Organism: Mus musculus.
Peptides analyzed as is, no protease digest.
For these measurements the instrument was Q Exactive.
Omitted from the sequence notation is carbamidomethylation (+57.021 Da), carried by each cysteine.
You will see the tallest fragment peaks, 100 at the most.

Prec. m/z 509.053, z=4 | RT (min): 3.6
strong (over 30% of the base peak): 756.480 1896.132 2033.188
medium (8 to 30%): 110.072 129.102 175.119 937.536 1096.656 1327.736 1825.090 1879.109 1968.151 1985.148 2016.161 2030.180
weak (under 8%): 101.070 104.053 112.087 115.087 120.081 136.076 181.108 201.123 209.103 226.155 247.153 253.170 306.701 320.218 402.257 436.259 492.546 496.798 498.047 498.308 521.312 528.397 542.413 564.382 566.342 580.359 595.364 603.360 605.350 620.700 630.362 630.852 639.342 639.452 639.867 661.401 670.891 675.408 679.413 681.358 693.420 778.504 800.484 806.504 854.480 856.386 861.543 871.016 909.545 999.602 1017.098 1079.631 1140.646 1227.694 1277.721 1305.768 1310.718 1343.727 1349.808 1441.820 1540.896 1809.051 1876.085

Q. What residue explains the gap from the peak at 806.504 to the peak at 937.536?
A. The residue mass of methionine (M) is 131.040, which matches the gap of 131.032.

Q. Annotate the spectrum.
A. 175.119 y1; 402.257 y3; 756.480 y6; 436.259 y7++; 999.602 y8; 1096.656 y9; 1227.694 y10; 670.891 y11++; 1441.820 y12; 1540.896 y13; 566.342 y14+++; 1825.090 y15; 1896.132 y16; 209.103 b2; 247.153 b4++; 693.420 b6; 806.504 b7; 937.536 b8; 1277.721 b11; 498.308 y4-NH3; 854.480 y7-NH3; 1079.631 y9-NH3; 605.350 y10-H2O++; 1879.109 y16-NH3; 675.408 b6-H2O; 630.362 b11-H2O++; 630.852 b11-NH3++; 181.108 a2; 778.504 a7; 909.545 a8; 1017.098 precursor++; 2033.188 precursor; 201.123 VT internal; 226.155 PK internal; 101.070 imm. Q; 104.053 imm. M; 110.072 imm. H; 112.087 imm. R-NH3

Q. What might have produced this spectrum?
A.
- HAKRVTIMPKDIQLARR, high, 99%